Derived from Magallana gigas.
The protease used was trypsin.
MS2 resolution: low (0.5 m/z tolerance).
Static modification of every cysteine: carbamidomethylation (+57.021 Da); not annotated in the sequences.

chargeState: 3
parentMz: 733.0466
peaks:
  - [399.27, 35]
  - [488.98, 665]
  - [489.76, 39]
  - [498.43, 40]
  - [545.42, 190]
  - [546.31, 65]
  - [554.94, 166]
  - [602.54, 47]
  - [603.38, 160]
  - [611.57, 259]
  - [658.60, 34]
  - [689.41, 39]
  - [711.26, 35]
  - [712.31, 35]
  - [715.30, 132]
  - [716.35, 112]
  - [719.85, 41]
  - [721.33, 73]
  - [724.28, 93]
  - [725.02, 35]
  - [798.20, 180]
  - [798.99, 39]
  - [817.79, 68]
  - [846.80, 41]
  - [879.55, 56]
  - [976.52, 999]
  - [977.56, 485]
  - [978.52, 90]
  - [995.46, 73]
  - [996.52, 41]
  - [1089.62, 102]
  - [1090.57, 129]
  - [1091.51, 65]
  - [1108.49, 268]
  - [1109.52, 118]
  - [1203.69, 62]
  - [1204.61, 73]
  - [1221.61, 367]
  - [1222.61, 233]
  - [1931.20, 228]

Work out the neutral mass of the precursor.
Using (m/z − 1.00728) × 3, the mass is 2196.118 Da.

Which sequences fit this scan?
EATDFFGNLLLPYIPDMLK
Posterior probability: 99%
Could also be: none

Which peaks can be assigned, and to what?
b(4)-H2O 399.27, y(8)(2+) 488.98, b(9)(2+) 498.43, y(9)(2+) 545.42, b(10)(2+) 554.94, y(5) 603.38, b(11)(2+) 611.57, y(11)(2+) 658.60, b(6) 711.26, y(12)(2+) 715.30, b(14)(2+) 798.20, y(14)(2+) 817.79, y(7) 879.55, y(8) 976.52, y(8)+i 977.56, b(9) 995.46, b(9)+i 996.52, y(9) 1089.62, b(10)-H2O 1090.57, b(10) 1108.49, b(10)+i 1109.52, b(11)-H2O 1203.69, b(11)-NH3 1204.61, b(11) 1221.61, b(11)+i 1222.61

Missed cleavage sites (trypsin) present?
No, none.

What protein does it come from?
Saccharopine dehydrogenase (NAD(+), L-glutamate-forming) (A0A8W8LL21), residues 457 to 475; number of other genes with the same peptide: 1.

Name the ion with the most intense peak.
m/z 976.52 corresponds to y(8), i.e. the last 8 residues (PYIPDMLK), charge 1+.

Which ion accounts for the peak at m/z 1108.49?
m/z 1108.49: b(10), the first 10 residues (EATDFFGNLL), charge 1+.